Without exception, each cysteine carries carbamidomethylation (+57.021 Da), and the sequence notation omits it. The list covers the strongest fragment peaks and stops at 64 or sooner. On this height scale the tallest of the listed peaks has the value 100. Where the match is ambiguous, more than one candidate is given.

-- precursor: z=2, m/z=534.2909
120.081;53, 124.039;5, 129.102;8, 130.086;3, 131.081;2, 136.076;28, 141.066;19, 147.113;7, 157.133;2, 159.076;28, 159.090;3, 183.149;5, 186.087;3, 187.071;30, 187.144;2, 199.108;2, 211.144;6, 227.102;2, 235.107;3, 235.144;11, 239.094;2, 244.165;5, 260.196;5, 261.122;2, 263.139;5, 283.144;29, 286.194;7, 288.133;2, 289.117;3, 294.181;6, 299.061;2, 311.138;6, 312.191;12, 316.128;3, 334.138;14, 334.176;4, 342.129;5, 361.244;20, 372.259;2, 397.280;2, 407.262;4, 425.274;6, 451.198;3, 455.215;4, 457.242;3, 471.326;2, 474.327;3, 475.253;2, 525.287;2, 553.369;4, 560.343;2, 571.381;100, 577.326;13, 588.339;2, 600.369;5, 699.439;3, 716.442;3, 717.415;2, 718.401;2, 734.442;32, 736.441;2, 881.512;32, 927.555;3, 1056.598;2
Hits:
* GQ(+0.98)FYPITLK, 0.99
Chemical formula: C52H78N10O14
Theoretical neutral mass: 1066.5699 Da
Share of listed intensity explained: 77%
Cleavages seen: 7 of 8
Organism: Homo sapiens
Neutral mass: 1066.567 Da
Peak annotations: 120.081 -> immonium F | 129.102 -> y1-H2O | 130.086 -> y1-NH3 | 136.076 -> immonium Y | 147.113 -> y1 | 159.076 -> a2 | 183.149 -> PI-CO internal | 187.071 -> b2 | 211.144 -> PI internal | 260.196 -> y2 | 261.122 -> YP internal | 283.144 -> FY-CO internal | 286.194 -> y5++ | 294.181 -> PIT-H2O internal | 311.138 -> FY internal | 312.191 -> PIT internal | 316.128 -> b3-H2O | 334.138 -> b3 | 361.244 -> y3 | 425.274 -> PITL internal | 474.327 -> y4 | 475.253 -> YPIT internal | 525.287 -> p-H2O++ | 553.369 -> y5-H2O | 571.381 -> y5 | 717.415 -> y6-NH3 | 734.442 -> y6 | 881.512 -> y7

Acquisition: In terms of species, the sample is from Homo sapiens. The protease here was trypsin. Ion dissociation was performed by HCD.